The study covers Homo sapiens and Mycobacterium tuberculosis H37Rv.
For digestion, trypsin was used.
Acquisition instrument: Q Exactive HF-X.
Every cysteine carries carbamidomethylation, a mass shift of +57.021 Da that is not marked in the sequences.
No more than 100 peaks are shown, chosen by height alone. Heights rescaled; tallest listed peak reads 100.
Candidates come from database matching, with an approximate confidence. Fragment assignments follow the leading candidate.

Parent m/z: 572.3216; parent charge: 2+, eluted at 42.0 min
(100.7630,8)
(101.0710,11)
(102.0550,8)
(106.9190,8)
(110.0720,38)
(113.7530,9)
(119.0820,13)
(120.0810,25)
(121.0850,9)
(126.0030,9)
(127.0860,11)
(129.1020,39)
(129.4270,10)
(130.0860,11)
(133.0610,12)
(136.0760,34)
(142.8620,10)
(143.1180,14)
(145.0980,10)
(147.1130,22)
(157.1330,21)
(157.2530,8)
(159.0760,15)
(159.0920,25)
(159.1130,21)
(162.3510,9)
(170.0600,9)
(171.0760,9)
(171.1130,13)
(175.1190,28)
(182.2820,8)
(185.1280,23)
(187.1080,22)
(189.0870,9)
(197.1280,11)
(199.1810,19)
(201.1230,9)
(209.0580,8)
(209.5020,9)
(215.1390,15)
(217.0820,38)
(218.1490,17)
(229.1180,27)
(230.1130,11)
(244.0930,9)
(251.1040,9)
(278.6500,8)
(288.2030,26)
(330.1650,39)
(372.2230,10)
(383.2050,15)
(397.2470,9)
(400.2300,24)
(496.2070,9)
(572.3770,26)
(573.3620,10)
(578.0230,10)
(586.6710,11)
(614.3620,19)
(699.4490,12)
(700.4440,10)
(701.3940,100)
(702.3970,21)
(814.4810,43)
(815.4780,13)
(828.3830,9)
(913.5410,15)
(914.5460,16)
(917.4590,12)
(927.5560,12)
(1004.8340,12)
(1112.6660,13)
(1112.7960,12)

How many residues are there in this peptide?
Residue count: 10.

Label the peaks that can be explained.
101.0710 is Imm-Q, 175.1190 is y(1), 189.0870 is a(2), 217.0820 is b(2), 330.1650 is b(3), 383.2050 is y(3)-NH3, 400.2300 is y(3), 614.3620 is y(5), 701.3940 is y(6), 702.3970 is y(6) 13C, 814.4810 is y(7), 815.4780 is y(7) 13C, 927.5560 is y(8)

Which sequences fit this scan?
TDLLSTLPQR 0.99

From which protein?
Uncharacterized protein Rv2629 (Rv2629, P9WL63, Mycobacterium tuberculosis), residues 206 to 215.

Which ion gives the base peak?
m/z 701.3940 is y(6): the last 6 residues (STLPQR), charge 1+.